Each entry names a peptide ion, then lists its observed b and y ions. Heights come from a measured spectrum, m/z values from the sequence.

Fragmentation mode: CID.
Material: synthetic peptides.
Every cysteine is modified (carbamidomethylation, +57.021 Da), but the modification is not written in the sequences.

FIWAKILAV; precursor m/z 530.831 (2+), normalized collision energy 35
189.1234 75 y2
261.1598 278 b2
302.2074 11 y3
380.2312 1 b6 2+
400.7551 144 y7 2+
415.2915 25 y4
436.7733 8 b7 2+
447.2391 66 b3
457.2971 26 y8 2+
472.2918 86 b8 2+
518.2762 50 b4
543.3865 79 y5
614.4236 143 y6
646.3712 24 b5
759.4552 38 b6
800.5029 999 y7
872.5392 191 b7
913.5870 3 y8
943.5764 152 b8

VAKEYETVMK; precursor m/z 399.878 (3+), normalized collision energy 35
147.1128 37 y1
171.1128 70 b2
189.1145 6 y3 2+
239.6383 85 y4 2+
278.1533 66 y2
296.1605 22 b5 2+
299.2078 5 b3
304.1596 139 y5 2+
360.6818 260 b6 2+
377.2217 130 y3
385.6913 34 y6 2+
411.2056 27 b7 2+
428.2504 12 b4
450.2126 1 y7 2+
460.7398 41 b8 2+
478.2694 370 y4
514.2601 662 y8 2+
526.2601 16 b9 2+
549.7786 999 y9 2+
591.3137 27 b5
607.3120 30 y5
720.3563 46 b6
770.3753 10 y6
821.4039 23 b7
899.4179 24 y7
920.4724 20 b8

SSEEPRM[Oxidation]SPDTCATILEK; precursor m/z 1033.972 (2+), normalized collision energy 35
304.1139 3 b3
389.2395 199 y3
433.1565 35 b4
502.3235 123 y4
530.2093 29 b5
574.2868 11 y10 2+
603.3712 102 y5
617.2562 30 b11 2+
674.4083 46 y6
686.3104 38 b6
697.2715 14 b12 2+
769.3711 21 y13 2+
783.3140 87 b14 2+
817.8975 999 y14 2+
833.3458 62 b7
834.4390 56 y7
839.8560 81 b15 2+
882.4188 244 y15 2+
920.3778 136 b8
935.4866 613 y8
946.9401 38 y16 2+
960.9193 113 b17 2+
990.4561 182 y17 2+
1017.4306 204 b9
1050.5135 26 y9
1132.4575 374 b10
1147.5664 83 y10
1233.5052 44 b11
1234.5984 58 y11
1381.6338 21 y12
1393.5359 42 b12
1464.5730 37 b13
1565.6206 38 b14
1634.7876 13 y14
1678.7047 165 b15
1763.8302 10 y15
1791.7888 65 b16
1920.8314 7 b17

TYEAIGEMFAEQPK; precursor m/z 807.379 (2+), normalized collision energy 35
244.1656 73 y2
265.1183 41 b2
372.2242 123 y3
394.1609 63 b3
425.7100 3 y7 2+
465.1980 179 b4
490.2313 9 y8 2+
501.2667 144 y4
572.3038 221 y5
575.2841 19 y10 2+
578.2820 165 b5
610.8026 14 y11 2+
635.3035 44 b6
675.3239 94 y12 2+
719.3723 230 y6
764.3461 126 b7
850.4128 226 y7
895.3866 108 b8
979.4553 178 y8
1036.4768 999 y9
1042.4550 137 b9
1113.4921 140 b10
1149.5609 185 y10
1220.5980 136 y11
1242.5347 261 b11
1349.6406 58 y12
1370.5933 298 b12
1467.6461 10 b13

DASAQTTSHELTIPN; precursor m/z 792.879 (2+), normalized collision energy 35
230.1135 197 y2
343.1976 48 y3
345.1405 9 b4
412.2191 12 y7 2+
444.2453 33 y4
450.1963 7 b9 2+
473.1991 19 b5
506.2589 14 y9 2+
556.7828 20 y10 2+
557.3293 21 y5
571.2596 13 b11 2+
574.2467 9 b6
621.7835 40 b12 2+
656.3306 27 y12 2+
675.2944 34 b7
678.3255 143 b13 2+
686.3719 54 y6
823.4308 11 y7
899.3854 11 b9
910.4629 22 y8
1011.5106 19 y9
1028.4280 15 b10
1112.5582 7 y10
1141.5120 72 b11
1240.6168 3 y11
1242.5597 111 b12
1311.6539 9 y12
1355.6438 999 b13
1452.6965 3 b14

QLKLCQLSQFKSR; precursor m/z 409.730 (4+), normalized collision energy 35
175.1190 27 y1
179.7763 2 y4 3+
195.6266 19 y3 2+
222.4625 1 y5 3+
242.1499 36 b2
242.1681 36 b4 2+
251.4732 7 y6 3+
262.1510 367 y2
269.1608 95 y4 2+
289.1678 47 y7 3+
322.1834 36 b5 2+
333.1901 36 y5 2+
376.7061 852 y6 2+
385.1976 160 y9 3+
386.2127 19 b6 2+
390.2459 339 y3
422.8923 40 y10 3+
433.2481 999 y7 2+
442.7548 16 b7 2+
465.5906 337 y11 3+
483.3289 99 b4
486.2708 78 b8 2+
487.9343 158 b12 3+
497.2774 335 y8 2+
503.2853 89 y12 3+
537.3143 234 y4
550.3000 16 b9 2+
577.2928 95 y9 2+
623.8343 12 b10 2+
633.8348 28 y10 2+
643.3596 77 b5
665.3729 29 y5
697.8823 2 y11 2+
731.3978 4 b12 2+
752.4050 32 y6
754.4243 103 y12 2+
771.4182 1 b6
865.4890 7 y7
971.5342 1 b8

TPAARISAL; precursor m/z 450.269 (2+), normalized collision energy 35
132.1019 53 y1
199.1077 115 b2
203.1390 63 y2
249.1452 2 b5 2+
270.1448 59 b3
280.1818 1 y5 2+
290.1711 20 y3
305.6872 15 b6 2+
341.1819 43 b4
349.2032 82 b7 2+
351.2189 45 y7 2+
384.7218 999 b8 2+
399.7452 938 y8 2+
403.2551 23 y4
497.2831 47 b5
559.3562 69 y5
610.3671 61 b6
630.3933 147 y6
697.3992 118 b7
701.4304 389 y7
768.4363 356 b8
798.4832 38 y8

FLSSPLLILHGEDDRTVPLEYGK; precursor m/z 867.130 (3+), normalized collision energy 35
261.1598 90 b2
305.1658 13 y5 2+
348.1918 60 b3
353.6921 7 y6 2+
367.1976 57 y3
403.2263 30 y7 2+
435.2238 39 b4
496.2402 33 y4
531.8007 102 y9 2+
532.2766 142 b5
561.3395 44 b10 2+
589.3142 340 y10 2+
589.8502 340 b11 2+
609.3243 128 y5
645.3607 89 b6
646.8277 82 y11 2+
654.3715 81 b12 2+
706.3770 228 y6
711.3490 119 y12 2+
739.8597 265 y13 2+
758.4447 276 b7
769.3985 116 b14 2+
805.4454 290 y7
808.3892 368 y14 2+
847.4490 347 b15 2+
871.5287 25 b8
897.9729 74 b16 2+
906.4931 58 y8
921.4733 282 y16 2+
947.5071 81 b17 2+
978.0153 121 y17 2+
984.6129 110 b9
996.0334 24 b18 2+
1034.5573 188 y18 2+
1052.5754 40 b19 2+
1062.5942 105 y9
1083.0837 999 y19 2+
1121.6718 102 b10
1126.5997 150 y20 2+
1170.1157 393 y21 2+
1177.6212 113 y10
1178.6932 182 b11
1198.6284 31 b21 2+
1227.1392 108 b22 2+
1292.6481 40 y11
1307.7358 21 b12
1421.6907 29 y12
1422.7627 127 b13
1478.7122 34 y13
1537.7897 13 b14
1615.7711 4 y14
1728.8551 3 y15

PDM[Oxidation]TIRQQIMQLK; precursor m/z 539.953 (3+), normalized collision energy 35
213.0870 140 b2
260.1516 29 y4 2+
260.1969 29 y2
316.6936 16 y5 2+
360.1224 50 b3
365.6812 13 b6 2+
388.2554 52 y3
444.7522 63 y7 2+
493.7398 95 b8 2+
550.2819 13 b9 2+
574.2542 40 b5
579.3448 45 y9 2+
615.8021 42 b10 2+
629.8687 198 y10 2+
632.3800 92 y5
679.8314 168 b11 2+
703.3864 950 y11 2+
730.3552 43 b6
736.3734 117 b12 2+
760.8998 999 y12 2+
858.4138 6 b7
888.4971 27 y7
986.4724 15 b8
1044.5983 2 y8
1099.5564 3 b9
1230.5969 4 b10
1358.6555 1 b11

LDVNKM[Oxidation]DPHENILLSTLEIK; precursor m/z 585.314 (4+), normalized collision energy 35
195.1234 1 y3 2+
229.1183 7 b2
260.1969 42 y2
302.1892 9 y5 2+
328.1867 5 b3
345.7053 45 y6 2+
356.1711 5 b9 3+
359.1836 10 b6 2+
389.2395 35 y3
399.1852 5 b10 3+
402.2473 65 y7 2+
437.1996 12 b11 3+
442.2296 4 b4
458.7893 22 y8 2+
470.6048 20 y12 3+
474.8943 31 b12 3+
502.3235 103 y4
515.3314 10 y9 2+
533.7529 20 b9 2+
541.2980 33 y14 3+
550.2836 280 b14 3+
570.3246 40 b5
572.3528 18 y10 2+
579.2943 70 b15 3+
590.3098 3 y15 3+
598.2742 10 b10 2+
603.3712 66 y5
633.0082 27 y16 3+
636.8741 10 y11 2+
650.6716 17 b17 3+
655.2957 73 b11 2+
671.0225 17 y17 3+
690.4033 298 y6
693.6857 17 b18 3+
705.4036 26 y12 2+
711.8377 999 b12 2+
717.3600 34 b6
768.3798 591 b13 2+
803.4873 331 y7
811.4434 15 y14 2+
824.9218 167 b14 2+
832.3869 74 b7
868.4378 22 b15 2+
916.5714 6 y8
929.4397 4 b8
975.5037 2 b17 2+
1040.0250 11 b18 2+
1055.5643 2 y18 2+
1066.4987 1 b9
1096.5670 2 b19 2+
1422.6682 1 b12

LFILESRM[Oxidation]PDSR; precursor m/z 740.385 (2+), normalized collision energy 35
261.1598 78 b2
262.1510 953 y2
374.2438 30 b3
377.1779 5 y3
389.1872 5 y6 2+
430.2554 2 b7 2+
432.7032 53 y7 2+
474.2307 47 y4
487.3279 17 b4
497.2245 3 y8 2+
552.2995 29 b9 2+
553.7666 7 y9 2+
609.8130 107 b10 2+
616.3705 29 b5
621.2661 43 y5
653.3290 14 b11 2+
683.8428 19 y11 2+
703.4025 18 b6
777.3672 6 y6
859.5036 63 b7
864.3992 25 y7
993.4418 5 y8
1006.5390 113 b8
1103.5918 5 b9
1106.5259 3 y9
1218.6188 999 b10
1219.6100 556 y10
1305.6508 19 b11

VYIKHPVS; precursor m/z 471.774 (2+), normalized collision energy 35
220.1186 1 y4 2+
252.6627 1 b4 2+
321.1921 3 b5 2+
340.7081 44 y6 2+
419.2527 737 b7 2+
422.2398 282 y7 2+
439.2299 89 y4
504.3181 25 b4
567.3250 301 y5
641.3770 116 b5
680.4090 999 y6
738.4297 60 b6
837.4981 8 b7
843.4723 103 y7

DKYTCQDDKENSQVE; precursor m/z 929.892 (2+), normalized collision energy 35
375.1874 15 y3
407.1925 101 b3
417.2036 1 y7 2+
456.1818 2 b7 2+
462.2195 21 y4
508.2402 112 b4
532.2305 3 y9 2+
576.2624 22 y5
596.2598 3 y10 2+
642.2640 17 b10 2+
668.2708 177 b5
699.2855 74 b11 2+
705.3050 36 y6
726.7990 34 y12 2+
742.8016 76 b12 2+
796.3294 165 b6
806.8308 275 b13 2+
808.3307 51 y13 2+
833.4000 409 y7
856.3651 999 b14 2+
872.3782 390 y14 2+
911.3564 509 b7
948.4269 231 y8
1026.3833 399 b8
1063.4539 139 y9
1154.4783 193 b9
1191.5125 55 y10
1283.5209 125 b10
1351.5431 137 y11
1397.5638 169 b11
1452.5907 204 y12
1484.5958 104 b12
1612.6544 20 b13
1615.6541 111 y13
1711.7228 1 b14